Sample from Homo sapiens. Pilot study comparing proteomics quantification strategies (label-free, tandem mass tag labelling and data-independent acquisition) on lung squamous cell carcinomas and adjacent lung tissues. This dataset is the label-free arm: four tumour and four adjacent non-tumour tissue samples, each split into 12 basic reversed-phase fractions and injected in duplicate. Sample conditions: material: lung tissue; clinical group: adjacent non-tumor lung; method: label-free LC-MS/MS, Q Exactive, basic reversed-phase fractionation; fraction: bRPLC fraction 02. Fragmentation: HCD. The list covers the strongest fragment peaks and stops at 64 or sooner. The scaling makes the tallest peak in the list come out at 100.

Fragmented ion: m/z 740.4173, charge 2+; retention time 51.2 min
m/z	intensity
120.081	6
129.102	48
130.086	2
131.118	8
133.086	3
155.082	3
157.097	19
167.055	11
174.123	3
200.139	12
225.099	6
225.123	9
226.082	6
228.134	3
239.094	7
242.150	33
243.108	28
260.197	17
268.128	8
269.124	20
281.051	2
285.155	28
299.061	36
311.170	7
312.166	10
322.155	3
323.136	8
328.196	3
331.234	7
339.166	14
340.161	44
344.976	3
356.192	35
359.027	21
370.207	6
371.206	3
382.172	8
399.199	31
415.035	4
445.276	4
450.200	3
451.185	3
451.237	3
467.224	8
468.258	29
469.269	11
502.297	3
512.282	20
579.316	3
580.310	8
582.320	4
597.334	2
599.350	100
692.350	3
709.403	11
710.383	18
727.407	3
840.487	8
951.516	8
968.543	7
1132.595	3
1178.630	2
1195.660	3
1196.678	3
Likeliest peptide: (+43.01)-LQNLQLQPGNAKL
Match probability: 0.99
Modified residues: carbamylation on the N-terminus
Chemical formula: C64H110N20O20
Bonds covered: 11 of 12
Residues whose order the peaks leave open: K12-L13
Peak annotations: 129.102 (a(1)), 155.082 (internal PG), 157.097 (b(1)), 200.139 (internal AK), 228.134 (internal NL), 242.150 (internal LQ), 243.108 (internal QN), 260.197 (y(2)), 268.128 (b(2)-NH3), 269.124 (internal PGN), 285.155 (b(2)), 331.234 (y(3)), 340.161 (internal PGNA), 356.192 (internal QNL), 370.207 (internal QLQ), 371.206 (a(3)), 382.172 (b(3)-NH3), 399.199 (b(3)), 445.276 (y(4)), 468.258 (internal PGNAK), 502.297 (y(5)), 512.282 (b(4)), 582.320 (y(6)-NH3), 599.350 (y(6)), 710.383 (y(7)-NH3), 727.407 (y(7)), 840.487 (y(8)), 951.516 (y(9)-NH3), 968.543 (y(9))